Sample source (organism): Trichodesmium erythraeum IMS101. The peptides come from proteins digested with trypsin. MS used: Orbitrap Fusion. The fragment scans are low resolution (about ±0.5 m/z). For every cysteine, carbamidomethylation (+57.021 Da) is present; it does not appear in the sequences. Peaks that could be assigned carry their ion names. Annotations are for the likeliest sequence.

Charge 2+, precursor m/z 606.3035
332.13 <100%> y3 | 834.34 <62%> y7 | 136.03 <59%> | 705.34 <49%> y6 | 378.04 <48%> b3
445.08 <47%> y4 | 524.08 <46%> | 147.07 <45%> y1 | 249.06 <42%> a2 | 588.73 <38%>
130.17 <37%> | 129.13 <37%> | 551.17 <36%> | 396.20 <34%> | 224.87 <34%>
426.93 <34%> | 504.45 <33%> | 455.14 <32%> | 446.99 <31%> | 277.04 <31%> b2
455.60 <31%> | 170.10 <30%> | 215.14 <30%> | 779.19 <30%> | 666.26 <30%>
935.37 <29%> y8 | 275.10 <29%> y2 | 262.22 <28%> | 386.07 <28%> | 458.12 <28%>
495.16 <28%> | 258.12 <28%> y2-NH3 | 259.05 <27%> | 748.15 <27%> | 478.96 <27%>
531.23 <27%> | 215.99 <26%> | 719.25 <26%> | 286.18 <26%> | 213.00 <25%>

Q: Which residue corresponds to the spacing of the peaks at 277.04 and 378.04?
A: With a residue mass of 101.05, threonine (T) matches the gap of 101.00.

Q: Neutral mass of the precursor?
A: Evaluating 2 × (m/z − 1.00728) gives 1210.592 Da.

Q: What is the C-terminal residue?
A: Lysine [K].

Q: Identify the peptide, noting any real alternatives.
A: M[Oxidation]ETEFLIGQK 99%

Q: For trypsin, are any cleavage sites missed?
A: It has none.

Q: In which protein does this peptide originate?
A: DUF3148 domain-containing protein (Tery_2896, Q110L0), residues 1 to 10.

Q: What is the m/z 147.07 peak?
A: m/z 147.07 is y1: the last residue (K), charge 1+.